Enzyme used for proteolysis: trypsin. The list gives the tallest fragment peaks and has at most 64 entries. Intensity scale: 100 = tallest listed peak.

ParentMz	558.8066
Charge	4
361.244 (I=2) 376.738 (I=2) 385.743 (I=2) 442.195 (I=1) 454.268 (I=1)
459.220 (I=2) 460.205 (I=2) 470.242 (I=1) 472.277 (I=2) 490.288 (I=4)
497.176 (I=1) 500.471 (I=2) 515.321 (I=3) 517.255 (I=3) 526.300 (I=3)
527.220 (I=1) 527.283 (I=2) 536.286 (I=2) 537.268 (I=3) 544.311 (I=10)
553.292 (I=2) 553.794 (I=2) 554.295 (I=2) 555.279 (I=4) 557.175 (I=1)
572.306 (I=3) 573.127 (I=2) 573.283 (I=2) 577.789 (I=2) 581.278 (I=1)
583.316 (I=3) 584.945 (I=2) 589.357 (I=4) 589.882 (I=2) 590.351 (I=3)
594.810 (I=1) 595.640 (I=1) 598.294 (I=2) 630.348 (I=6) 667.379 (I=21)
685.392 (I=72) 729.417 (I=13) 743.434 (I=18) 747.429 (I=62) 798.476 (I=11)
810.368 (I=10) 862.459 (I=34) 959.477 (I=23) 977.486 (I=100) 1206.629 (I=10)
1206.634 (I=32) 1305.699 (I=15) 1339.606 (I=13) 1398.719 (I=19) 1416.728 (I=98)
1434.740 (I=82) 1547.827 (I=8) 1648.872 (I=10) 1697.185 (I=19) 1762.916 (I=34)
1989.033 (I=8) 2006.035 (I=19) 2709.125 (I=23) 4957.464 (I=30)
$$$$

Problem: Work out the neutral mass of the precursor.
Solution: Take the m/z, subtract 1.00728, multiply what remains by 4, and you get 2231.197 Da.

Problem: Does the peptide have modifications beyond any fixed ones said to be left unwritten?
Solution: The answer is no.

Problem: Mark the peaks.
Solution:
ion	m/z
y3	361.244
y4	490.288
y5	589.357
y7	747.429
y8	862.459
y9	977.486
y10²⁺	553.292
y11	1206.629
y12	1305.699
y13	1434.740
y14	1547.827
y15	1648.872
y16	1762.916
y18	2006.035
b6	685.392
b7	798.476
y4-H2O	472.277
y7-H2O	729.417
y9-H2O	959.477
y11-H2O²⁺	594.810
y13-H2O	1416.728
y18-NH3	1989.033
b6-H2O	667.379
DKNT internal	459.220
TKDD internal	460.205
y10²⁺+i	553.794
y10²⁺+2i	554.295

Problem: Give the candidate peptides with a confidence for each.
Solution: LIDKNTIEVTKDDGTVETIK (confidence 0.99)

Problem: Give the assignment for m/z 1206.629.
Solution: m/z 1206.629 is assigned as y11, that is, the last 11 residues (TKDDGTVETIK), charge 1+.

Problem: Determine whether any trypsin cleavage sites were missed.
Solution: 2, located after K4 and K11.

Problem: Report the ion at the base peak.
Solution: That peak, m/z 977.486, is y9: the last 9 residues (DDGTVETIK), charge 1+.

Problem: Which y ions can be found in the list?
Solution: y3, y4, y5, y7, y8, y9, y10, y11, y12, y13, y14, y15, y16 and y18.